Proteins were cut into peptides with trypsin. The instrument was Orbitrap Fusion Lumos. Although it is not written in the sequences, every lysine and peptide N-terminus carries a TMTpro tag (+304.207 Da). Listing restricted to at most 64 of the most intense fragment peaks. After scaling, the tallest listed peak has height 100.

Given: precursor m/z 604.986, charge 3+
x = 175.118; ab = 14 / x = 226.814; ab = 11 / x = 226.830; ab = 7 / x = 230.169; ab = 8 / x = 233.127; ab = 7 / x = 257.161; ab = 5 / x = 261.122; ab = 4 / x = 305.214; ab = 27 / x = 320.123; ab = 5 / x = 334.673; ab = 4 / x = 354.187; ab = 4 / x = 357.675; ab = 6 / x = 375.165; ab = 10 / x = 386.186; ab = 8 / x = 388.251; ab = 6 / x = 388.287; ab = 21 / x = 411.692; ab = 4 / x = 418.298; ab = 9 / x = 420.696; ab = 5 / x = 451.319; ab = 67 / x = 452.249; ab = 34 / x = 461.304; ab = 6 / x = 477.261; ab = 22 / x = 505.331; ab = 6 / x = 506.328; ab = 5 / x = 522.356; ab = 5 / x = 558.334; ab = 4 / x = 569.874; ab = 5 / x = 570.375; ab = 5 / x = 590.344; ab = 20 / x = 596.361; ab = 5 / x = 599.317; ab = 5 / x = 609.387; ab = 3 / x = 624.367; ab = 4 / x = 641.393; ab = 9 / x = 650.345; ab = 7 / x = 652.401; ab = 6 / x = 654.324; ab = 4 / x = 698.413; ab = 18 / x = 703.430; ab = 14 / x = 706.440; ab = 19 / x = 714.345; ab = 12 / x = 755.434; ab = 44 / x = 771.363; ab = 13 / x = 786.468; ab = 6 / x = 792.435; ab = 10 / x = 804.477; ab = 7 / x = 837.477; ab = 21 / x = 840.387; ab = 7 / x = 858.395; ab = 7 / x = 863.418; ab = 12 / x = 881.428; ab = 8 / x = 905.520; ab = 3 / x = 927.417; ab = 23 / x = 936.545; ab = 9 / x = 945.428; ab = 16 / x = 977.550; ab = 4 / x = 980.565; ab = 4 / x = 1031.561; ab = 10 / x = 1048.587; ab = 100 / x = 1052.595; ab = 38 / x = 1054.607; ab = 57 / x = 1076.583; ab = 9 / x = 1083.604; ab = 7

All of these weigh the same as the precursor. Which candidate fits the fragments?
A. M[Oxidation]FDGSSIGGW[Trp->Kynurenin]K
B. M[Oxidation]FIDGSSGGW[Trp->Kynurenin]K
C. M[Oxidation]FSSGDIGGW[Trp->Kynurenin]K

A, which is M[Oxidation]FDGSSIGGW[Trp->Kynurenin]K. Matches among the b and y ions: 10 for A, 6 for B and 7 for C.

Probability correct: 0.90
What each peak is: tag ion (305.214), internal FDG (320.123), y1 (451.319), b1 (452.249), b2 (599.317), y2-NH3 (624.367), y2 (641.393), b3-CH4SO (650.345), y3 (698.413), b3 (714.345), y4 (755.434), b4 (771.363), b5-H2O (840.387), b5 (858.395), b6-CH4SO (881.428), b6-H2O (927.417), b6 (945.428)